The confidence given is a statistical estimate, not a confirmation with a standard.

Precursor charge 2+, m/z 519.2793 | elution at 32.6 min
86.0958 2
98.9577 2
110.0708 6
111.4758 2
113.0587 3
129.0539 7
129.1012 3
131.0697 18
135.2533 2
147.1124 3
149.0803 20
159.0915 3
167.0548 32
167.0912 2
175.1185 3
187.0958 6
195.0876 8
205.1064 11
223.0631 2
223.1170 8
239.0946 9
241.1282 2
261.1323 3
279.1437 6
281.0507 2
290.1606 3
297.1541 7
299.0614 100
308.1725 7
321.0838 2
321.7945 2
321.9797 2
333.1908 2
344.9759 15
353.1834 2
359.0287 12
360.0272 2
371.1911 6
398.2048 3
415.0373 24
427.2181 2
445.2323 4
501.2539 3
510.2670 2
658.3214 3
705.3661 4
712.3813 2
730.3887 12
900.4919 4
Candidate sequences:
1. HGIPTAQWK, probability 99%
Molecular formula: C48H72N14O12
Share of listed intensity explained: 17%
Cleavages seen: 5 of 8
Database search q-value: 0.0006
Source protein: Trifunctional purine biosynthetic protein adenosine-3 (GART, P22102)
Position in protein: 117-125
Taxon: Homo sapiens
Precursor neutral mass: 1036.544 Da
Labelled peaks: 86.10 immonium L/I, 110.07 immonium H, 129.10 y1-H2O+, 147.11 y1+, 159.09 immonium W, 167.09 a2+, 195.09 b2+, 290.16 b3-H2O+, 308.17 b3+, 333.19 y2+, 353.18 b7++, 510.27 precursor-H2O++, 705.37 b7+, 712.38 y6-H2O+, 730.39 y6+, 900.49 y8+

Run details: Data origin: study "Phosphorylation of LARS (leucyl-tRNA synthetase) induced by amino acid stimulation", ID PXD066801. Origin (species): Homo sapiens. Recorded for this sample: strain: HEK293T; material: cells; genotype: overexpression of FLAG-tagged LARS; extract: anti-FLAG affinity purification, in-gel digest of LARS band. The proteins underwent trypsin digestion. Measured on Orbitrap Eclipse.